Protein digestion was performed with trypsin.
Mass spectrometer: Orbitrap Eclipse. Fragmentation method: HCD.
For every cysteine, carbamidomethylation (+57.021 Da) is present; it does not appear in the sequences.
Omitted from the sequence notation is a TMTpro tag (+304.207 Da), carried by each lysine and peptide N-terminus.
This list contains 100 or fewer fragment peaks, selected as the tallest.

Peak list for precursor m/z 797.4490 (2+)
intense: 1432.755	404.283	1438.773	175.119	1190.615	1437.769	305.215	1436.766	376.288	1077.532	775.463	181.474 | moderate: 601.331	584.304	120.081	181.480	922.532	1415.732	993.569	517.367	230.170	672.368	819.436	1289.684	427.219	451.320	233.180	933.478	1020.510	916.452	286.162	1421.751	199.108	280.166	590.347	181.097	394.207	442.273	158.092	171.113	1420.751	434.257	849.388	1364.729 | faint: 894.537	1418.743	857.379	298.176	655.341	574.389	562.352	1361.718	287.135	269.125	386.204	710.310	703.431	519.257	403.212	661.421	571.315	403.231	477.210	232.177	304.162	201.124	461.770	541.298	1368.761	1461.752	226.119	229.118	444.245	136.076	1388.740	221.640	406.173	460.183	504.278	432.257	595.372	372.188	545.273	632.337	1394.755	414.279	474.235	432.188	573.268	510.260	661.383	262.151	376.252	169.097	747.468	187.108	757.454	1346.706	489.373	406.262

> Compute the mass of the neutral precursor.
With 1.00728 as the proton mass, (m/z − 1.00728) × 2 = 1592.883 Da.

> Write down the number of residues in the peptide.
12 residues.

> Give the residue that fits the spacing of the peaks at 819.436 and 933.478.
They sit 114.042 apart, and that matches asparagine (N) (residue mass 114.043).

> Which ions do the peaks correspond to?
m/z 120.081: imm(F)
m/z 158.092: y1-NH3
m/z 169.097: internal-AP
m/z 171.113: internal-IG
m/z 175.119: y1
m/z 181.097: internal-PT-H2O
m/z 199.108: internal-PT
m/z 201.124: internal-TV
m/z 229.118: internal-VE
m/z 280.166: internal-PTV-H2O
m/z 287.135: y2-NH3
m/z 298.176: internal-PTV
m/z 304.162: y2
m/z 305.215: whole tag
m/z 372.188: internal-IGSN
m/z 376.288: a1
m/z 386.204: y3-NH3
m/z 403.231: y3
m/z 404.283: b1
m/z 406.173: internal-GSNF
m/z 427.219: internal-PTVE
m/z 489.373: a2
m/z 504.278: y4
m/z 517.367: b2
m/z 574.389: b3
m/z 584.304: y5-NH3
m/z 601.331: y5
m/z 655.341: y6-NH3
m/z 661.421: b4
m/z 672.368: y6
m/z 747.468: a5
m/z 757.454: b5-H2O
m/z 775.463: b5
m/z 819.436: y7
m/z 894.537: a6
m/z 916.452: y8-NH3
m/z 922.532: b6
m/z 933.478: y8
m/z 993.569: b7
m/z 1020.510: y9
m/z 1077.532: y10
m/z 1190.615: y11

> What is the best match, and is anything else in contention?
VIGSNFAPTVER (99%)

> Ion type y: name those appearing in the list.
y1, y2, y3, y4, y5, y6, y7, y8, y9, y10 and y11.

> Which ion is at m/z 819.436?
The peak at m/z 819.436 is the ion y7, which here means the last 7 residues (FAPTVER), charge 1+.